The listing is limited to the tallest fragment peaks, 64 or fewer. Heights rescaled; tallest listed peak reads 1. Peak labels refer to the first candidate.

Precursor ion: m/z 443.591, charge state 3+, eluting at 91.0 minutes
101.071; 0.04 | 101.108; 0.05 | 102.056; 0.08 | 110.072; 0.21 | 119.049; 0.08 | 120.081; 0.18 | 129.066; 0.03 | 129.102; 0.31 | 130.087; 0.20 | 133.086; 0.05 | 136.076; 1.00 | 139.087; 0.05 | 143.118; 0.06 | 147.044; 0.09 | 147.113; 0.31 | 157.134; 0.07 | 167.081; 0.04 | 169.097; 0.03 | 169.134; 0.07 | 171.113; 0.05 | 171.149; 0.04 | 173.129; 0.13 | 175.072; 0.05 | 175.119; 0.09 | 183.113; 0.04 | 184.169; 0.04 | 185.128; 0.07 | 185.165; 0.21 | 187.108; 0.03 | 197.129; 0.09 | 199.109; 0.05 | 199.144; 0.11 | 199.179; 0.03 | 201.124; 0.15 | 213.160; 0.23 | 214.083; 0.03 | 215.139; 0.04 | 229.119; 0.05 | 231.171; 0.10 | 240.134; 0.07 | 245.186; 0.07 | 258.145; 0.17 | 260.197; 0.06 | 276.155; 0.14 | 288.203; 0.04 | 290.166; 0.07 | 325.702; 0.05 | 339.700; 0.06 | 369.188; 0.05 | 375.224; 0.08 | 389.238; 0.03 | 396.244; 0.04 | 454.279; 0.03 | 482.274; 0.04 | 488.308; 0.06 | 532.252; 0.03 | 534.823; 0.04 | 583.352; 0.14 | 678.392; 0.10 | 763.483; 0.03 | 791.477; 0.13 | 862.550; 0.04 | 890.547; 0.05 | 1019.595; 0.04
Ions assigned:
147.113  y1 +K
276.155  y2 +E
375.224  y3 +V
488.308  y4 +I
534.823  y9++
583.352  y10++ +P
389.238  y10+++
532.252  b4
129.102  y1-H2O
130.087  y1-NH3
258.145  y2-H2O
369.188  PDR internal
482.274  PDRI internal
678.392  PDRIPV internal
101.108  K immonium
102.056  E immonium
136.076  Y immonium
Ranking:
1. YPDRIPVIVEK | 0.50
2. YPDRVPLIVEK | 0.50
More than one peptide fits the precursor and some of the fragments.

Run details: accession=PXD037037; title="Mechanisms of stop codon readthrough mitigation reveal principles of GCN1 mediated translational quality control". The study's record names Caenorhabditis elegans and Homo sapiens. Proteolysis: trypsin. Instrument: Q Exactive HF, HCD.